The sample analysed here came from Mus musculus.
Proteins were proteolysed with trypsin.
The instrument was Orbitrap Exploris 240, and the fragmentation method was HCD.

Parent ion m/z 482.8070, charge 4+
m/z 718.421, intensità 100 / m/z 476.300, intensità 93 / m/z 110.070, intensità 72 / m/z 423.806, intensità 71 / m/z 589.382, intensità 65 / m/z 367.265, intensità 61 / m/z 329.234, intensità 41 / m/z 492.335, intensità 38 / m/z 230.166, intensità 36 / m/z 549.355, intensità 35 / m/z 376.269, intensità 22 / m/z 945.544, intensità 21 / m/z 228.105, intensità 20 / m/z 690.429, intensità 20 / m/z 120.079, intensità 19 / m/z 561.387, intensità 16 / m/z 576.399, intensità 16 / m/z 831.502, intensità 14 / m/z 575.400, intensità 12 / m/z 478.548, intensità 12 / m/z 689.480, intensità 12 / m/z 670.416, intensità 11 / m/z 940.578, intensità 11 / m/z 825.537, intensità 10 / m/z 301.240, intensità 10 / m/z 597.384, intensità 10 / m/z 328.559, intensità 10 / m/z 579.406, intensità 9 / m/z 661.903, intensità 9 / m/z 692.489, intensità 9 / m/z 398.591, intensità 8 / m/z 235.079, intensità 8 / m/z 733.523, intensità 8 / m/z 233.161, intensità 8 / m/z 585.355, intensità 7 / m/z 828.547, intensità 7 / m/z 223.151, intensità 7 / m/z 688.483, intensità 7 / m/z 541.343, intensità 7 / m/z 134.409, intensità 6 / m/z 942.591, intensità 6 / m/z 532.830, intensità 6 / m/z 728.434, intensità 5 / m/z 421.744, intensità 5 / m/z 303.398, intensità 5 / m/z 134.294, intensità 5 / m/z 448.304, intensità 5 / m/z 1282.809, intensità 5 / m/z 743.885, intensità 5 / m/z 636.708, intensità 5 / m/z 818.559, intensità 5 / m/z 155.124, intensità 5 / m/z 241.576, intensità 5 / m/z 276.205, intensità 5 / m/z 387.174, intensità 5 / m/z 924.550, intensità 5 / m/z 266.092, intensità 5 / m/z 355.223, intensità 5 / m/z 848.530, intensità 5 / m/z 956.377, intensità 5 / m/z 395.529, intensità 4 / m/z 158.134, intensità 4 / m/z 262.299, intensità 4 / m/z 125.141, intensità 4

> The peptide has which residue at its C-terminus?
It is lysine (K).

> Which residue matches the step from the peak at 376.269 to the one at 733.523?
A difference of 357.254 is observed; it matches lysine (K) with a TMT 6/10/11-plex tag, residue mass 357.258.

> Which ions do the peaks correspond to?
110.070: H immonium
120.079: F immonium
230.166: intact tag
301.240: a1
328.559: y4^3
329.234: b1
367.265: y2^2
376.269: y1
423.806: y3^2
448.304: a2
476.300: b2
478.548: parent-NH3^4
492.335: y4^2
549.355: y5^2
561.387: a3
589.382: b3
597.384: y6-NH3^2
661.903: y7-NH3^2
670.416: y7^2
690.429: a4
718.421: b4
733.523: y2
831.502: b5
945.544: b6

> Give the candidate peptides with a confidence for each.
[+229.1629]-VFIELNHIK[+229.1629]K[+229.1629] 99%

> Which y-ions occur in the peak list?
y1, y2, y3, y4, y5 and y7.